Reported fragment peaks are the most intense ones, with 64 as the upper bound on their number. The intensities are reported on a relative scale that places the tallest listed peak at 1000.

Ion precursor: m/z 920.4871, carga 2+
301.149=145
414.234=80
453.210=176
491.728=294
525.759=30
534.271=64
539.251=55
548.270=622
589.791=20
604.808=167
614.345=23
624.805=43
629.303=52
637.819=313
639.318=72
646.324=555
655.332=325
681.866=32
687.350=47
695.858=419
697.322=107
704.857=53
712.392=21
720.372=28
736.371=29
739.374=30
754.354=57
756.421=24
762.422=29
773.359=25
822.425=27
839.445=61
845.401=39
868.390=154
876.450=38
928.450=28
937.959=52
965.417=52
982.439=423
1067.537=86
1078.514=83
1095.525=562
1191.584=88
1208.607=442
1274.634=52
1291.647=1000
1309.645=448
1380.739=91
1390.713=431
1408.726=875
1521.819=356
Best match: HLSDPFGNNLLTVIAGTA
ID confidence: near certain, 99%
Calculated monoisotopic mass: 1838.9527 Da; Termini: one end was not made by the enzyme; Residues the ladder does not order: H1-D4, P5-G7, A15-A18
What each peak is:
453.210 → b4
754.354 → b7
868.390 → b8
982.439 → b9
491.728 → b9^2
1095.525 → b10
548.270 → b10^2
1208.607 → b11
604.808 → b11^2
1309.645 → b12
655.332 → b12^2
1408.726 → b13
704.857 → b13^2
1521.819 → b14
301.149 → y4-18
414.234 → y5-18
614.345 → y7-18
965.417 → b9-17
1191.584 → b11-17
1291.647 → b12-18
646.324 → b12-18^2
1390.713 → b13-18
695.858 → b13-18^2
1067.537 → a10
1380.739 → a13

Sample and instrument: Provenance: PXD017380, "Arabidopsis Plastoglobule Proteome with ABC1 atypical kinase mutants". Organism of origin: Arabidopsis thaliana. Experimental condition: strain: Col-0; time: 2.5 weeks growth; medium: soil, 16 hour photoperiod. Digestion protease: trypsin. These spectra were measured on Q Exactive.